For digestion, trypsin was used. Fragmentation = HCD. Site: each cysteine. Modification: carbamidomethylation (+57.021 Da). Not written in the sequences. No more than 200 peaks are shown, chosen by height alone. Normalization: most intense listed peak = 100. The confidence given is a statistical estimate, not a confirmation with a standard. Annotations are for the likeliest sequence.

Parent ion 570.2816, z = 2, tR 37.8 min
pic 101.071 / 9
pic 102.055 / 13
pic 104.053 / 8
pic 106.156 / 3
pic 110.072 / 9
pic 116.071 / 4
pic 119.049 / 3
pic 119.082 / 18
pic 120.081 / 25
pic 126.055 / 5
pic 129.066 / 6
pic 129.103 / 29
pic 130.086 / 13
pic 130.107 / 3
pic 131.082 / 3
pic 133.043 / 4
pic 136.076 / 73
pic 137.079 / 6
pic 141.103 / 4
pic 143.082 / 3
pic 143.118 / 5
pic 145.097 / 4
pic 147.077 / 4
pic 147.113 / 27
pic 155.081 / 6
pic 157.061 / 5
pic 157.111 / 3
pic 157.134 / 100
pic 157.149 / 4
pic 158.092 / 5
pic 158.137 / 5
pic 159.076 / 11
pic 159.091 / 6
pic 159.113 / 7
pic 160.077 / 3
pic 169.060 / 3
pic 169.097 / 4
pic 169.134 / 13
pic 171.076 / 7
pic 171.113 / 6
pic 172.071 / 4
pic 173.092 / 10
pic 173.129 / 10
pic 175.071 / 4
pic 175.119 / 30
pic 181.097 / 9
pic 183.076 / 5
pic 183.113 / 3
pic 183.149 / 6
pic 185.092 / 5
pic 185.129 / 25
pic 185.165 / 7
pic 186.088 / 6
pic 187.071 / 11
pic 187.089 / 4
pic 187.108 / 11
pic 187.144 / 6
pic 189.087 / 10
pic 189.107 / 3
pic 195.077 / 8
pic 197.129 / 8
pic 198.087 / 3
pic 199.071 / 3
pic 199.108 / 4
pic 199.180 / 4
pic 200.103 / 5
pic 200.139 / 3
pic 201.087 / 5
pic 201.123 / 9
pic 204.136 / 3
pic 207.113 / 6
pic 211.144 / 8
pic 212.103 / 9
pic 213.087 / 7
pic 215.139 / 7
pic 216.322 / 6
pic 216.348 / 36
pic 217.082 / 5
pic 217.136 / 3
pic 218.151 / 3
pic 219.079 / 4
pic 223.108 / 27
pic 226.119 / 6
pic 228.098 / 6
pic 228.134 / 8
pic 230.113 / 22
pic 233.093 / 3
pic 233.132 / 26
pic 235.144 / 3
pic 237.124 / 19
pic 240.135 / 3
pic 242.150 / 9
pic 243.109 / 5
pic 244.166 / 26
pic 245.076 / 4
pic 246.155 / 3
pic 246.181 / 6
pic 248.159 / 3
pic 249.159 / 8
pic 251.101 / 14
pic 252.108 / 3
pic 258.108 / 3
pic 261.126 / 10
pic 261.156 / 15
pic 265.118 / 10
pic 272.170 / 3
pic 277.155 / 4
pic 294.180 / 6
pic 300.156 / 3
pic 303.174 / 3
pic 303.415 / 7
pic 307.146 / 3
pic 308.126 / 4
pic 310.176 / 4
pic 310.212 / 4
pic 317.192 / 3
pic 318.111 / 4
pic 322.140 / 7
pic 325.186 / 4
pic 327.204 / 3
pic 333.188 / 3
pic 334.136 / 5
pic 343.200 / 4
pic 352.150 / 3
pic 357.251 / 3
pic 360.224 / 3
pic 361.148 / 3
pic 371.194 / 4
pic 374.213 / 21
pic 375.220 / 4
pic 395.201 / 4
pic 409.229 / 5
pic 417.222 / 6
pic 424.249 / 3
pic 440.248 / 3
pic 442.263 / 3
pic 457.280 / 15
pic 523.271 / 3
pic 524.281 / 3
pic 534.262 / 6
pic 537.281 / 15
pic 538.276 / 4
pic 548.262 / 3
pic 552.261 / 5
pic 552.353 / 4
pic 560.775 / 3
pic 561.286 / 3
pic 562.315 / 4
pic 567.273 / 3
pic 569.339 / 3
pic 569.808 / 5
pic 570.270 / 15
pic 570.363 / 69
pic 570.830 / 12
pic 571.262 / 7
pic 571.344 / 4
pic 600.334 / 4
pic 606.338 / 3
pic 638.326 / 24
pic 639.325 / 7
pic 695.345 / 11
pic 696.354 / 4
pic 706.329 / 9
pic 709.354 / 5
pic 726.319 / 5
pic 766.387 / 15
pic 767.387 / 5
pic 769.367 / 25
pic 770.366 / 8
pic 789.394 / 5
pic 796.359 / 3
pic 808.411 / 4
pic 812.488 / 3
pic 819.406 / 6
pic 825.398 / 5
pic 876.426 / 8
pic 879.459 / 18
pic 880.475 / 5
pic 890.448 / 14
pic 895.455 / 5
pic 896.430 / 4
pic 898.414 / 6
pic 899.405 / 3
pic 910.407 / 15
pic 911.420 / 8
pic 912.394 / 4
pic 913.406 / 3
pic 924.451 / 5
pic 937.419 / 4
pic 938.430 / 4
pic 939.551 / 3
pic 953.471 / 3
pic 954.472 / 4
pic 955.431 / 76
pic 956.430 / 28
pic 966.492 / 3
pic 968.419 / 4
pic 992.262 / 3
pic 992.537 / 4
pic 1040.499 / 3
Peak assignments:
102.055	E immonium
104.053	M immonium
136.076	Y immonium
137.079	Y immonium iso1
157.134	a_2
158.092	y_1-NH3
158.137	a_2 iso1
175.119	y_1
185.129	b_2
200.103	internal-GAA
242.150	b_3
246.155	y_2
300.156	internal-IGE
317.192	y_3
318.111	internal-GEM
322.140	internal-TYG
343.200	a_4
371.194	b_4
374.213	y_4
375.220	y_4 iso1
537.281	y_5
638.326	y_6
639.325	y_6 iso1
769.367	y_7
770.366	y_7 iso1
898.414	y_8
937.419	y_9-H2O
938.430	y_9-H2O iso1
955.431	y_9
956.430	y_9 iso1
Sequence: AIGEMTYGAAR
Est. probability: 0.99
PTMs: none | Formula: C48H78N14O16S | Matched intensity: 30% | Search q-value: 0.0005 | Precursor neutral mass: 1138.549 Da | Specificity: one end was not made by the enzyme | Residues whose order the peaks leave open: A1-I2